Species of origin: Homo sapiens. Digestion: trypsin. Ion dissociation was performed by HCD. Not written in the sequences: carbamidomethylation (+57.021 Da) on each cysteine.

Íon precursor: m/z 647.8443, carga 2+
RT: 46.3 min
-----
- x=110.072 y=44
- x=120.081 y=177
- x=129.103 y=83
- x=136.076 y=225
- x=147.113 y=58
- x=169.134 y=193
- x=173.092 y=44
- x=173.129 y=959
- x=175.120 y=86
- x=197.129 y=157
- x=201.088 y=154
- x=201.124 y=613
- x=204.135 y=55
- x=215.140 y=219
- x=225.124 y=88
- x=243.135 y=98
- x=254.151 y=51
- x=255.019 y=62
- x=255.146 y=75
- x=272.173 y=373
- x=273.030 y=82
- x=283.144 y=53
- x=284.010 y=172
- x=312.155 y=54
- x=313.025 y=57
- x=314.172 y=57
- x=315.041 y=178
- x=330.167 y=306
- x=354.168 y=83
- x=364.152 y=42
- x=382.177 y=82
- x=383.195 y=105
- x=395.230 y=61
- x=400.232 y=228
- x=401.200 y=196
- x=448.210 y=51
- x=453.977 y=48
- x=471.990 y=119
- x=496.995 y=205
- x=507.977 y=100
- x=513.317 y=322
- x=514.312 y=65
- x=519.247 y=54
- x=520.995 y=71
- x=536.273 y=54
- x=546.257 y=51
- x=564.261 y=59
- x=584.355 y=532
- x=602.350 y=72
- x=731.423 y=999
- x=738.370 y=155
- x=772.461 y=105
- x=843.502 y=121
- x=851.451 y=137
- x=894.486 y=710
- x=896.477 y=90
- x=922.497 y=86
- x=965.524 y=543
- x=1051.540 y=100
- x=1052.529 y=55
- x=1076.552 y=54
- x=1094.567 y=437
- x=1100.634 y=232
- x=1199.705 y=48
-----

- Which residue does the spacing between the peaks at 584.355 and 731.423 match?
  Between the peaks lies a gap of 147.068, matching phenylalanine (F), for which the residue mass is 147.068.

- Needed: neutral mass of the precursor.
  The value is 1293.674 Da, the product of (m/z − 1.00728) and 2.

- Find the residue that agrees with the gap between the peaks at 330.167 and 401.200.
  A gap of 71.033 fits alanine (A), residue mass 71.037.

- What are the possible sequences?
  SLEAYFAIQPR
Certainty: secure, 99%

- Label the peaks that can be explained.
  120.081 = immonium F, 136.076 = immonium Y, 173.092 = int(EA-CO), 173.129 = a2, 175.120 = y1, 201.088 = int(EA), 201.124 = b2, 215.140 = int(LE-CO), 225.124 = int(LE-H2O), 243.135 = int(LE), 255.146 = y2-NH3, 272.173 = y2, 312.155 = b3-H2O, 314.172 = int(LEA), 330.167 = b3, 364.152 = int(EAY), 382.177 = int(AYF), 383.195 = b4-H2O, 400.232 = y3, 401.200 = b4, 513.317 = y4, 546.257 = b5-H2O, 584.355 = y5, 731.423 = y6, 894.486 = y7, 965.524 = y8, 1076.552 = y9-H2O, 1094.567 = y9